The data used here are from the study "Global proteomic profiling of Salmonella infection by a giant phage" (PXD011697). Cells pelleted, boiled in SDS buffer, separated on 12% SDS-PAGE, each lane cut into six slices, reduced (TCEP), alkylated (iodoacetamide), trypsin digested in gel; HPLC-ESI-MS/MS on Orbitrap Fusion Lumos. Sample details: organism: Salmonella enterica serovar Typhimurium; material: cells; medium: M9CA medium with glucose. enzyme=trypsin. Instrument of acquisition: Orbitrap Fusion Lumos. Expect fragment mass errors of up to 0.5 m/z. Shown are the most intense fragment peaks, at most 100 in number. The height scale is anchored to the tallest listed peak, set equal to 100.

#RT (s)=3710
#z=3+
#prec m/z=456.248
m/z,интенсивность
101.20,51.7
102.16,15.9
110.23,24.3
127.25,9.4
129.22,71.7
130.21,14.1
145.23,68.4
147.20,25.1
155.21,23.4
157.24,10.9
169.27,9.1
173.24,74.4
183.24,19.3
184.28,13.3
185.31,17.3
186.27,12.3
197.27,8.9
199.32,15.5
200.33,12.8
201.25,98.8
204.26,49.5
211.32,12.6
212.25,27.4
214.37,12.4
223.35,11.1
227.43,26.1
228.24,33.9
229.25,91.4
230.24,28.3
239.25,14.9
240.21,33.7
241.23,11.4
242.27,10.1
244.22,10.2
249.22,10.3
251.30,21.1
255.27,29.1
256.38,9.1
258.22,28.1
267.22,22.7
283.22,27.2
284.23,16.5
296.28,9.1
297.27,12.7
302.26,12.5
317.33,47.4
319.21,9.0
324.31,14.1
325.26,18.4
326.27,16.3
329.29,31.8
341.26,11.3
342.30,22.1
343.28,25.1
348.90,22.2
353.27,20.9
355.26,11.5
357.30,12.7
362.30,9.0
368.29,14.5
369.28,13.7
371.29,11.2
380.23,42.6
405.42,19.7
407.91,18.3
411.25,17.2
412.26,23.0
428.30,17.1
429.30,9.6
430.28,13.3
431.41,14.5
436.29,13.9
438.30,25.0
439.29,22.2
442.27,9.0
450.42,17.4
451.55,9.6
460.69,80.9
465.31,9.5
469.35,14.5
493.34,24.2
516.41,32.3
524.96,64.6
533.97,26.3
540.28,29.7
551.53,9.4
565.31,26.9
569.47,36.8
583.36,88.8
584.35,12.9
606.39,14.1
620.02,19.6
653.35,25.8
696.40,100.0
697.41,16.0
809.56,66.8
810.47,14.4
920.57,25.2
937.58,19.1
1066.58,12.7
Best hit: GATAEQLLEHLGK
Match probability: 99%
Elemental formula: C59H99N17O20 | Share of listed intensity explained: 33% | Neutral mass: 1365.722 Da | Order not shown by the fragments: G1-A2, E9-H10
Labelled peaks: 101.20: a2 | 110.23: H immonium | 129.22: b2 or y1-H2O | 147.20: y1 | 204.26: y2 | 283.22: b4-H2O | 317.33: y3 | 348.90: y6^2 | 380.23: y10^3 | 405.42: y7^2 | 412.26: b5-H2O | 430.28: b5 | 469.35: y8^2 | 533.97: y9^2 | 569.47: y10^2 | 583.36: y5 | 584.35: y5+i | 620.02: y11^2 | 696.40: y6 | 697.41: y6+i | 809.56: y7 | 810.47: y7+i | 937.58: y8